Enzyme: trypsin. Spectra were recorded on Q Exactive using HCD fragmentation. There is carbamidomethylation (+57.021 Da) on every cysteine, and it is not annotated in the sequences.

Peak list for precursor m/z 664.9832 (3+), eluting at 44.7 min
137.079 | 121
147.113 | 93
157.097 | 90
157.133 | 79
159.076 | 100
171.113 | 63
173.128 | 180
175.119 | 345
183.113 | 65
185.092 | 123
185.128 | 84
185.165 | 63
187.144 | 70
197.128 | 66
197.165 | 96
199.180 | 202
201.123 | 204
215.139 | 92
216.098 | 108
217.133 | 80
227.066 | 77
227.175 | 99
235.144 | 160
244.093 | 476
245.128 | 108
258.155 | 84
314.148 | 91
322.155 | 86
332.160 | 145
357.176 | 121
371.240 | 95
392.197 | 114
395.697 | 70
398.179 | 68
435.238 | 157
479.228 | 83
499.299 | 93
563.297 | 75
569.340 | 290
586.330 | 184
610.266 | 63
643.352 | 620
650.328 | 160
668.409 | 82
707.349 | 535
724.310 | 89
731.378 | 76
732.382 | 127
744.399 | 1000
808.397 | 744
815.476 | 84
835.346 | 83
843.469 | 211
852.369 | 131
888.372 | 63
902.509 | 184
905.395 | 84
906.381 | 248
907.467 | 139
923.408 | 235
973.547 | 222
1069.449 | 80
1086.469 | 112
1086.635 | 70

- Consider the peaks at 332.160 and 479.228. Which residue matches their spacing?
  Spacing 147.068 -> phenylalanine (F), residue mass 147.068.

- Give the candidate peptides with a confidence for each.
  SPFFMNAGAYVTGSQLM(ox)R
Certainty: 99%

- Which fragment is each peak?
  157.097 [a(2)+], 175.119 [y(1)+], 185.092 [b(2)+], 258.155 [y(2)-CH4SO+], 314.148 [b(3)-H2O+], 322.155 [y(2)+], 332.160 [b(3)+], 371.240 [y(3)-CH4SO+], 392.197 [int(PFF)], 395.697 [y(7)-H2O++], 435.238 [y(3)+], 479.228 [b(4)+], 499.299 [y(4)-CH4SO+], 563.297 [y(4)+], 586.330 [y(5)-CH4SO+], 610.266 [b(5)+], 643.352 [y(6)-CH4SO+], 650.328 [y(5)+], 707.349 [y(6)+], 724.310 [b(6)+], 744.399 [y(7)-CH4SO+], 808.397 [y(7)+], 835.346 [b(8)-NH3+], 843.469 [y(8)-CH4SO+], 852.369 [b(8)+], 905.395 [b(9)-H2O+], 906.381 [b(9)-NH3+], 907.467 [y(8)+], 923.408 [b(9)+], 1069.449 [b(10)-NH3+], 1086.469 [b(10)+]

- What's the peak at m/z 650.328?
  It is y(5)+ at m/z 650.328: the last 5 residues (SQLMR), charge 1+.

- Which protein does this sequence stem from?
  Orotate phosphoribosyltransferase (pyrE, C7G737), residues 67 to 84; number of other genes with the same peptide: 1.

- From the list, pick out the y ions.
  y1, y2, y3, y4, y5, y6, y7 and y8.